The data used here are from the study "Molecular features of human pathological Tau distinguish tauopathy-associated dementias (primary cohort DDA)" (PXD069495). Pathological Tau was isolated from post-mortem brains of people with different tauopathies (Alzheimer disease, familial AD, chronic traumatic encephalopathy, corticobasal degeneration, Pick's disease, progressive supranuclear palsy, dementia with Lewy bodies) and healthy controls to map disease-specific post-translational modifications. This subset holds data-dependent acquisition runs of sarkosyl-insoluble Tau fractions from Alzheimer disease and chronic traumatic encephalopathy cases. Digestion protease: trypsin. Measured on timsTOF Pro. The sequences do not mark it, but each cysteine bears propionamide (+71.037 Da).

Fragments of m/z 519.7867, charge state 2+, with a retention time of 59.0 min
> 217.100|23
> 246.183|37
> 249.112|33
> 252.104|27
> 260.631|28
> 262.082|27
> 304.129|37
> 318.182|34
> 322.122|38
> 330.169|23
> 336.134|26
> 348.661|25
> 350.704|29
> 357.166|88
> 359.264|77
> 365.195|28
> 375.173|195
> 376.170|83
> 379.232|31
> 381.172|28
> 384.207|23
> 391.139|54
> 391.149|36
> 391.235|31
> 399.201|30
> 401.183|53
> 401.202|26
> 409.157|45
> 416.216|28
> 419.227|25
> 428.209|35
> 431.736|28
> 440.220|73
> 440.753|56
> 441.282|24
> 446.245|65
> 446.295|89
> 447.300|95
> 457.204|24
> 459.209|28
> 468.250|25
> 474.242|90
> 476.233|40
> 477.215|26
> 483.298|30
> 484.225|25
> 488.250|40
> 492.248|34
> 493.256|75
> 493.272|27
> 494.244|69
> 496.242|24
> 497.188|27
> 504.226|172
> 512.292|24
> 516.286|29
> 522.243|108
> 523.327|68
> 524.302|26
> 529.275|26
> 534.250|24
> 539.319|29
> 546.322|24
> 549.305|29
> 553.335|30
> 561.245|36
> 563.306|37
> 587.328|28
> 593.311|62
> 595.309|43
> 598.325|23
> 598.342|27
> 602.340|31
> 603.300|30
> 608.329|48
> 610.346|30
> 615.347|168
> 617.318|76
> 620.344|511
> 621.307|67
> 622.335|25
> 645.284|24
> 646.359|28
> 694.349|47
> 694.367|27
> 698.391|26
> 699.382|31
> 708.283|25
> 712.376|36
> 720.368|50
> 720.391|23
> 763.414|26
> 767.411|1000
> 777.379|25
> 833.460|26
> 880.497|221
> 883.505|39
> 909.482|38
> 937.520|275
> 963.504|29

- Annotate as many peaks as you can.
  * 767.411 = y6
* 620.344 = y5
* 937.520 = y8
* 880.497 = y7
* 375.173 = CSL internal
* 446.295 = y4
* 359.264 = y3
* 440.753 = y7^2
* 409.157 = FCS internal
* 246.183 = y2
* 318.182 = GLF internal
* 602.340 = y5-H2O
* 391.235 = a4
* 419.227 = b4
* 384.207 = y6^2

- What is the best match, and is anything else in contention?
  TGLFCSLVK
Confidence in the match: high, 99%